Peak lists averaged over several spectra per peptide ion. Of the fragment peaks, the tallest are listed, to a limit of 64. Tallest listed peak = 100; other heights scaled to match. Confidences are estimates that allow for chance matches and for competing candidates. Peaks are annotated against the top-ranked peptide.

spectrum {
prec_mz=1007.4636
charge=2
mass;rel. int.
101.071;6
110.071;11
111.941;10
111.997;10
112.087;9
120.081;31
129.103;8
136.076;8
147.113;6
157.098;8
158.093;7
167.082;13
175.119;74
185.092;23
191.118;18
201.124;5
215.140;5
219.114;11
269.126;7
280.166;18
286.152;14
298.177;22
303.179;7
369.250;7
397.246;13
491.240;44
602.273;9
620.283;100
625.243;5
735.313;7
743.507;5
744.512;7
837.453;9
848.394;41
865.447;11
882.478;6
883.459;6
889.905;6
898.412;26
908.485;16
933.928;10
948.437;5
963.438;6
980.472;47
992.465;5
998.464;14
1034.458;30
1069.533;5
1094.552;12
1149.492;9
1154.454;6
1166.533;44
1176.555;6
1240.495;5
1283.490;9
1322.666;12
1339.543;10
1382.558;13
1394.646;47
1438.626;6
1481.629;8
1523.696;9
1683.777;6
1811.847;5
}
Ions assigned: [(175.119, "y1 +R"), (303.179, "y2 +Q"), (491.240, "y4 +GM"), (620.283, "y5 +E"), (735.313, "y6 +D"), (848.394, "y7 +I"), (1034.458, "y9 +AD"), (1149.492, "y10 +D"), (898.412, "y16(2+)"), (933.928, "y17(2+) +A"), (219.114, "b2 +FA"), (865.447, "b8"), (980.472, "b9 +D"), (1166.533, "b11 +AD"), (1394.646, "b13 +ID"), (1523.696, "b14 +E"), (158.093, "y1-NH3"), (286.152, "y2-NH3"), (602.273, "y5-H2O"), (1283.490, "y11-NH3"), (1382.558, "y12-NH3"), (1481.629, "y13-NH3"), (889.905, "y16-NH3(2+)"), (191.118, "a2"), (837.453, "a8"), (998.464, "parent-H2O(2+)"), (157.098, "internal-PS-CO"), (167.082, "internal-PS-H2O"), (185.092, "internal-PS"), (201.124, "internal-SL"), (280.166, "internal-PSL-H2O"), (298.177, "internal-PSL"), (397.246, "internal-PSLV"), (101.071, "immonium Q"), (112.087, "immonium R-NH3"), (120.081, "immonium F")]
Putative peptide: FAPSLVVEDADIDEGMQR + a sodium ion in place of a proton (+21.982 Da) (site open) (confidence 0.99)
Protein match: Acetylornithine/succinyldiaminopimelate aminotransferase (argD, P18335) | Residues: 378-395

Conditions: organism=Escherichia coli. Fragmentation by HCD.